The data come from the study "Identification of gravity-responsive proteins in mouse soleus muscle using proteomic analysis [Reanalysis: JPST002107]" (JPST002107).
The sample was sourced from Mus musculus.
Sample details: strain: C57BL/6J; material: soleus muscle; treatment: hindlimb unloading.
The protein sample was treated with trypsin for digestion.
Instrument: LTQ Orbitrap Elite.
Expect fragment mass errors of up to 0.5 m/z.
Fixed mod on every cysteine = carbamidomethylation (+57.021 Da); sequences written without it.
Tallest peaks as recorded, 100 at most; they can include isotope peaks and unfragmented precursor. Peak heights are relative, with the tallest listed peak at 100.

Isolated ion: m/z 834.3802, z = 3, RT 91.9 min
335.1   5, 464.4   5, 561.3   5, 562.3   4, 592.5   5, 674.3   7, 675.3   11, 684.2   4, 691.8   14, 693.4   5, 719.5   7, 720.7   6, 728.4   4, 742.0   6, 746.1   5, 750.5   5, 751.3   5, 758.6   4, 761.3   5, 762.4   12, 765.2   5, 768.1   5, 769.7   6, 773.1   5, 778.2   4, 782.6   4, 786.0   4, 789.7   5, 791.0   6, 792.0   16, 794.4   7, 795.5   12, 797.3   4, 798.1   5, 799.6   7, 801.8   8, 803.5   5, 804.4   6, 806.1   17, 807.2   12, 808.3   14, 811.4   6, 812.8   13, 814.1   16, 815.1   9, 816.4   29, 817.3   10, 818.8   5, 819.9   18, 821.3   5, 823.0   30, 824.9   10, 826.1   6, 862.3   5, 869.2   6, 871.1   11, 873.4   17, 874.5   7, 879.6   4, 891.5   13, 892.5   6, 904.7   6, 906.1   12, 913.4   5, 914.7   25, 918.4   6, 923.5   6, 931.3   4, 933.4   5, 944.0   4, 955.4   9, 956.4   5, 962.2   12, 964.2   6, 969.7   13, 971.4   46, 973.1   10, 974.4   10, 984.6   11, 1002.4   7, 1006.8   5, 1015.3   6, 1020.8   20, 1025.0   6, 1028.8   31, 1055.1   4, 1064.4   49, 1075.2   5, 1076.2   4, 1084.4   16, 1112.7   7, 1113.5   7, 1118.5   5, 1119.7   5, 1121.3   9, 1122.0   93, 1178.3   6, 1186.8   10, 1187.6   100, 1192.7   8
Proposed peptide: KMDADLSQLQTEVEEAVQECR plus a sodium ion in place of a proton (+21.982 Da), site not determined, 0.90
Source protein: Myosin-7 (Myh7, Q91Z83) | Protein's organism: Mus musculus | Observed mass: 2500.119 Da
Fragment ions: 464.4 (y(3)); 561.3 (b(5)); 592.5 (y(4)); 750.5 (y(12) 2+); 762.4 (y(6)); 806.1 (b(14) 2+); 891.5 (y(7)); 892.5 (y(7) M+1); 914.7 (y(15) 2+); 955.4 (b(17) 2+); 962.2 (y(16)-H2O 2+); 971.4 (y(16) 2+); 984.6 (b(9)-H2O); 1020.8 (y(8)); 1028.8 (y(17) 2+); 1064.4 (y(18) 2+); 1084.4 (b(19) 2+)